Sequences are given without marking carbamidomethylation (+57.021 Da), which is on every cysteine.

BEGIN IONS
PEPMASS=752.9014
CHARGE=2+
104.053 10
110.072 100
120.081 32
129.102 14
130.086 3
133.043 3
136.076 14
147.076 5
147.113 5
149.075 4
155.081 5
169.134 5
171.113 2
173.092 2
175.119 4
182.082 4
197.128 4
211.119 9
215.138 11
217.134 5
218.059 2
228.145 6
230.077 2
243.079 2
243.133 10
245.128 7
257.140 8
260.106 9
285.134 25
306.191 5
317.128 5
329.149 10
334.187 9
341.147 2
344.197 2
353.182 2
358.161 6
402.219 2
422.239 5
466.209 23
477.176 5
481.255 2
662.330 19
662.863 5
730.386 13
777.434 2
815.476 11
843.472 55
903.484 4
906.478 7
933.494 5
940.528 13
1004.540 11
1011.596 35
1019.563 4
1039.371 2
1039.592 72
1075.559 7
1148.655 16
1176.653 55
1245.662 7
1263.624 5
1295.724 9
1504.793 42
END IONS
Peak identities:
182.082,y1
329.149,y2
466.209,y3
662.330,y5
228.145,b2
730.386,b6
843.472,b7
422.239,b7++
940.528,b8
1039.592,b9
1176.653,b10
211.119,b2-NH3
815.476,a7
1011.596,a9
1148.655,a10
1504.793,parent
169.134,internal PV-CO
197.128,internal PV
257.140,internal HF-CO
285.134,internal HF
334.187,internal PVH
481.255,internal PVHF
110.072,Imm-H
120.081,Imm-F
136.076,Imm-Y
Match: ARPEYLIPVHFY, firm
Precursor error: +0.5 ppm
Share of listed intensity explained: 74%
From protein: Alpha-1,4 glucan phosphorylase (NEMVEDRAFT_v1g246875, A7SR65)
Residues: 195-206
Protein's organism: Nematostella vectensis
Residues whose order the peaks leave open: A1-R2, P3-L6

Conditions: This sample is of Nematostella vectensis origin. Protein cleavage by trypsin. MS instrument: Q Exactive. Processing: isotope clusters collapsed and converted to charge 1; other peaks left as measured.